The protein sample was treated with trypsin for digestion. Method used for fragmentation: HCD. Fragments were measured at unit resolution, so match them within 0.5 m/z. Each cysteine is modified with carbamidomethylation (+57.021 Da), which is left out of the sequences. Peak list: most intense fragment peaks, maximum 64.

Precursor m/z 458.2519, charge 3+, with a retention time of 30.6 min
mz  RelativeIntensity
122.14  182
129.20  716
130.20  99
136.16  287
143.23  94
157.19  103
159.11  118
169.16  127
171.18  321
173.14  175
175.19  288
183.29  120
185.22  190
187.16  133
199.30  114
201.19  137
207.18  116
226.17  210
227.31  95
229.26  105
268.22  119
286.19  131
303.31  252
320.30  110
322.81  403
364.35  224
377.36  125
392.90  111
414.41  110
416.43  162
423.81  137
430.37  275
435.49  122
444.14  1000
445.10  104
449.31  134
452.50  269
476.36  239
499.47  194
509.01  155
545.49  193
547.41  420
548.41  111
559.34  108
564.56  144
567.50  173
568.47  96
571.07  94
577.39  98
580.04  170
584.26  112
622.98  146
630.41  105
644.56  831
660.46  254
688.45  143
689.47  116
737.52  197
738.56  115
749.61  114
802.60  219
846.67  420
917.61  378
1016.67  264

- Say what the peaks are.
  m/z 157.19: y1-H2O
m/z 175.19: y1
m/z 303.31: y2
m/z 414.41: b4
m/z 416.43: y3
m/z 423.81: y7²⁺
m/z 452.50: prec-H2O³⁺
m/z 499.47: a5
m/z 509.01: y9²⁺
m/z 545.49: y4
m/z 622.98: y11²⁺
m/z 660.46: y5
m/z 846.67: y7
m/z 1016.67: y9

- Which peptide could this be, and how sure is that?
  KVEGLGEDEIKR
Confidence: firm, 99%

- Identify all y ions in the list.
  y1, y2, y3, y4, y5, y7, y9 and y11.